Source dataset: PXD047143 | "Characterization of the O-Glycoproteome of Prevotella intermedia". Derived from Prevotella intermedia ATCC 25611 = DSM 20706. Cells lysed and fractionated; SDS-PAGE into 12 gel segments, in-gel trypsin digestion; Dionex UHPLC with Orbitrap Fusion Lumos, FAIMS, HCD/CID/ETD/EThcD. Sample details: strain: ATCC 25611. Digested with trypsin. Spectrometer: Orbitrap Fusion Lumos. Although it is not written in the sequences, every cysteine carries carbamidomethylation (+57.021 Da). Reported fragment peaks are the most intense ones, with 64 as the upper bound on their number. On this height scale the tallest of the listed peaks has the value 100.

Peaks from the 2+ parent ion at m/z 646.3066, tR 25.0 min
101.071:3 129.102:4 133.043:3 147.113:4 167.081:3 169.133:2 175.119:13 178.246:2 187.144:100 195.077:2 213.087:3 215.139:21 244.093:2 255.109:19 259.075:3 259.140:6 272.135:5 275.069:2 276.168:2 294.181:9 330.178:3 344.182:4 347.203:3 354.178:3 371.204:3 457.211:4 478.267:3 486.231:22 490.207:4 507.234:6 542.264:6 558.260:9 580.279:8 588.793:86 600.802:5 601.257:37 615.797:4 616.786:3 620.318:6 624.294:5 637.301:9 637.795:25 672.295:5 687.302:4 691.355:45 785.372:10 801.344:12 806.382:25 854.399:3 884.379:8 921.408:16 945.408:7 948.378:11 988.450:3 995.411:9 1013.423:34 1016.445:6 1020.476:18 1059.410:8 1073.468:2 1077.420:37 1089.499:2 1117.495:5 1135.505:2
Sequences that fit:
- DRVDDALCATR - firm, 99%
Monoisotopic mass: 1290.5986 Da | Mass error: -0.0 ppm
Fragment ions: 133.043 (imm. C(cam)), 175.119 (y1), 255.109 (b2-NH3), 259.140 (y2-NH3), 272.135 (b2), 276.168 (y2), 330.178 (y3-NH3), 347.203 (y3), 354.178 (b3-NH3), 371.204 (b3), 486.231 (b4), 490.207 (y4-NH3), 507.234 (y4), 580.279 (y10-NH3++), 588.793 (y10++), 601.257 (b5), 620.318 (y5), 637.301 (prec-H2O++), 637.795 (prec-NH3++), 672.295 (b6), 691.355 (y6), 785.372 (b7), 806.382 (y7), 921.408 (y8), 945.408 (b8), 988.450 (a9), 1016.445 (b9), 1020.476 (y9), 1089.499 (a10), 1117.495 (b10)